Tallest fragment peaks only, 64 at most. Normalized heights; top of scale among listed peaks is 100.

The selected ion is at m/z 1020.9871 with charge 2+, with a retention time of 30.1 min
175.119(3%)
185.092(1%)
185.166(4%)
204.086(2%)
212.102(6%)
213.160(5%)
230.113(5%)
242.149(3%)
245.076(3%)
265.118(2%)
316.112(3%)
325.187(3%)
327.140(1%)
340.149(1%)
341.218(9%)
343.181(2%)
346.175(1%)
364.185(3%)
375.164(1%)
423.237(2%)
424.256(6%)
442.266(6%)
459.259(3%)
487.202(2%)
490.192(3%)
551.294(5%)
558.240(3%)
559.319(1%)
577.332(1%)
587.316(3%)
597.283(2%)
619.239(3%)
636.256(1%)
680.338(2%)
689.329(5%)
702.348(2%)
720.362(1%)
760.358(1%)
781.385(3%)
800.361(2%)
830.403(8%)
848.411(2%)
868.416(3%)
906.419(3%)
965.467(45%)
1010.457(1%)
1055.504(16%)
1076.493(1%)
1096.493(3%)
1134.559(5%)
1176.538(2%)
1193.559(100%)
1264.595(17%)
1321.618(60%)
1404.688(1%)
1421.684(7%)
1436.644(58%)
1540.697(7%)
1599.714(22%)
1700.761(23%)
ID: VLQTYN[Deamidated]GAPMPSTEQTFR (confidence 99%)
Modified residues: deamidation on N6; Formula: C89H137N23O30S; Calculated monoisotopic mass: 2039.9622 Da; Precursor error: -1.3 ppm; Share of listed intensity explained: 82%; Bond coverage: 14 of 17; Neutral mass: 2039.960 Da
Labelled peaks: y1 = 175.119 | int. PS = 185.092 | a2 = 185.166 | int. QT-H2O = 212.102 | b2 = 213.160 | int. QT = 230.113 | int. LQ = 242.149 | int. TY = 265.118 | b3 = 341.218 | y3 = 423.237 | b4-H2O = 424.256 | b4 = 442.266 | y4 = 551.294 | b5-H2O = 587.316 | y10(2+) = 597.283 | y5 = 680.338 | b6-H2O = 702.348 | b6 = 720.362 | b7-NH3 = 760.358 | y6 = 781.385 | y14(2+) = 800.361 | b8-H2O = 830.403 | b8 = 848.411 | y7 = 868.416 | y8 = 965.467 | y10-NH3 = 1176.538 | y10 = 1193.559 | y11 = 1264.595 | y12 = 1321.618 | y13 = 1436.644 | y14 = 1599.714 | y15 = 1700.761

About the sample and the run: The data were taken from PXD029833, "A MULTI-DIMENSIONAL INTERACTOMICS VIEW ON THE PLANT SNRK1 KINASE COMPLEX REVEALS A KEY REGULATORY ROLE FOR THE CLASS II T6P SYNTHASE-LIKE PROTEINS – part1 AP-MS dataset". Origin (species): Arabidopsis thaliana. Cleavage enzyme: trypsin.